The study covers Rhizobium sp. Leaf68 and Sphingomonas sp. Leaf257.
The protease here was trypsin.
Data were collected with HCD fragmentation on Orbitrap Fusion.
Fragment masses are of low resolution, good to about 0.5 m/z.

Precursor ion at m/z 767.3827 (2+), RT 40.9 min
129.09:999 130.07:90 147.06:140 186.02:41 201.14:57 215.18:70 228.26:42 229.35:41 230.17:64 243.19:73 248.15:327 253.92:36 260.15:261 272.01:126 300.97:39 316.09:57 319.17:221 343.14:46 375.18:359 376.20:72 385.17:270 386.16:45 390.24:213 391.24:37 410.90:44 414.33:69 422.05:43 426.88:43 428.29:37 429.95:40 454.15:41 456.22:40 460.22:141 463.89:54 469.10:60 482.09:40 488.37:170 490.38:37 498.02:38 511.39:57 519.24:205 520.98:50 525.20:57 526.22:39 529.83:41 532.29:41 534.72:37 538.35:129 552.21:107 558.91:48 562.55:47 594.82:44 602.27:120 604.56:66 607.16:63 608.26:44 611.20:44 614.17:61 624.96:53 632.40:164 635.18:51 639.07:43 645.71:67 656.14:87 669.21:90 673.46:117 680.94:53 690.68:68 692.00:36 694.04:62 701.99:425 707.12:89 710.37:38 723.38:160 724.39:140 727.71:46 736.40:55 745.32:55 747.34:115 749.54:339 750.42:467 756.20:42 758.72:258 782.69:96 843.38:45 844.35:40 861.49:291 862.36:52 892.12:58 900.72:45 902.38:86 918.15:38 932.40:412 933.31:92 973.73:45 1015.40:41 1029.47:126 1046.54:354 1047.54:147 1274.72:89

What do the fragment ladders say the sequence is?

Converting the precursor at m/z 767.3827 (2+) to neutral mass gives 1532.751 Da.

y-ion ladder, read starting at the C-terminus, from H2O plus a proton (19.018):
y1 147.06: +128.04 = K/Q
y2 248.15: +101.09 = T
y3 319.17: +71.02 = A
y4 390.24: +71.07 = A
y5 519.24: +129.00 = E
y6 632.40: +113.16 = L/I
y7 747.34: +114.94 = D
y8 861.49: +114.15 = N
y9 932.40: +70.91 = A
y10 1046.54: +114.14 = N
y12 1274.72: +228.18 = possibly D + L/I, or E + V, or M + P, or N + N
Step from the final y ion to the whole peptide (MH+): 259.04 = possibly C(+57.02) + V, or K/Q + M

b-ion ladder, read starting at the N-terminus, from a single proton (1.007):
b2 260.15: +259.14 = possibly C(+57.02) + V, or K/Q + M
b3 375.18: +115.03 = D
b4 488.37: +113.19 = L/I
b5 602.27: +113.90 = N
b6 673.46: +71.19 = A
b8 902.38: +228.92 = possibly D + N, or K/Q + T
b9 1015.40: +113.02 = L/I

Partial sequence: (259.14 Da)DLNANDLEAAT(K/Q). Leu and Ile weigh the same, so both are written L.

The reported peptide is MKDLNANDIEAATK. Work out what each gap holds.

MK accounts for the 259.14 gap (calc. 259.135).
Whole peptide: calculated 1532.750 Da, measured 1532.751.

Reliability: high, 99%
Peaks accounted for: y1-H2O 129.09, y1 147.06, y2-H2O 230.17, b2-NH3 243.19, y2 248.15, b2 260.15, y3 319.17, b3 375.18, b3 isotope 376.20, y4 390.24, y4 isotope 391.24, a4 460.22, b4 488.37, y5 519.24, b5 602.27, y6 632.40, b6 673.46, y13 2+ 701.99, y7 747.34, precursor-H2O 2+ 758.72, y8-H2O 843.38, y8 861.49, y8 isotope 862.36, b8 902.38, y9 932.40, y9 isotope 933.31, b9 1015.40, y10-NH3 1029.47, y10 1046.54, y10 isotope 1047.54, y12 1274.72